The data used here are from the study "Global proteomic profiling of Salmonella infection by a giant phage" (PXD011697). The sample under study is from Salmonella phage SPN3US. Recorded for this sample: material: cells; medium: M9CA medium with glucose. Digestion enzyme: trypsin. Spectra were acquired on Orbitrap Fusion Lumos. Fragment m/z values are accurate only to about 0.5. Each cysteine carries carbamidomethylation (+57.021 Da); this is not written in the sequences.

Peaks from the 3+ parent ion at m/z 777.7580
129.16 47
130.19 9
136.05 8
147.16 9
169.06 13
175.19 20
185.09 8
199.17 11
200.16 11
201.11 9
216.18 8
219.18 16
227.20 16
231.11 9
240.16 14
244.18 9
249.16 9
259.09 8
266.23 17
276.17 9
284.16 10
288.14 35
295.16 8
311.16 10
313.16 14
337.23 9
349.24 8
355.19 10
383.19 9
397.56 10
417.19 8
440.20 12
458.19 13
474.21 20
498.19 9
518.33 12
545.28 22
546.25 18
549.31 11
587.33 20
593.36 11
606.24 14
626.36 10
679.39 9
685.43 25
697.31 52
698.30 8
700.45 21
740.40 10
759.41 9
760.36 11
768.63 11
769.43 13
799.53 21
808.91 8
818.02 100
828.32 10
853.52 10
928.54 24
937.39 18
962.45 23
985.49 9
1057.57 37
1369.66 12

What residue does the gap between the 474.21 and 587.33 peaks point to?
Gap 113.12: leucine or isoleucine (L/I), residue mass 113.08.

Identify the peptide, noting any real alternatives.
1) KAEEPAAPPAPSKEEVLLGEIR	0.99

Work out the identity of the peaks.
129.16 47 unknown
130.19 9 unknown
136.05 8 unknown
147.16 9 unknown
169.06 13 unknown
175.19 20 y1+
185.09 8 unknown
199.17 11 unknown
200.16 11 b2+
201.11 9 unknown
216.18 8 unknown
219.18 16 unknown
227.20 16 unknown
231.11 9 unknown
240.16 14 unknown
244.18 9 unknown
249.16 9 unknown
259.09 8 unknown
266.23 17 unknown
276.17 9 unknown
284.16 10 unknown
288.14 35 y2+
295.16 8 unknown
311.16 10 b3-H2O+
313.16 14 unknown
337.23 9 unknown
349.24 8 b7++
355.19 10 unknown
383.19 9 unknown
397.56 10 unknown
417.19 8 y3+
440.20 12 b4-H2O+
458.19 13 b4+
474.21 20 y4+
498.19 9 unknown
518.33 12 unknown
545.28 22 unknown
546.25 18 unknown
549.31 11 unknown
587.33 20 y5+
593.36 11 y10++ or y17+++
606.24 14 unknown
626.36 10 b6+
679.39 9 b7-H2O+
685.43 25 y12++
697.31 52 b7+
698.30 8 b7+ 13C
700.45 21 y6+
740.40 10 unknown
759.41 9 unknown
760.36 11 unknown
768.63 11 unknown
769.43 13 y14++
799.53 21 y7+
808.91 8 unknown
818.02 100 y15++
828.32 10 unknown
853.52 10 y16++
928.54 24 y8+
937.39 18 y18++
962.45 23 b10+
985.49 9 unknown
1057.57 37 y9+
1369.66 12 y12+

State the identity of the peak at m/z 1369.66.
The peak at m/z 1369.66 is the ion y12+, which here means the last 12 residues (PSKEEVLLGEIR), charge 1+.

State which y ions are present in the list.
y1, y2, y3, y4, y5, y6, y7, y8, y9, y12, y14, y15, y16 and y18.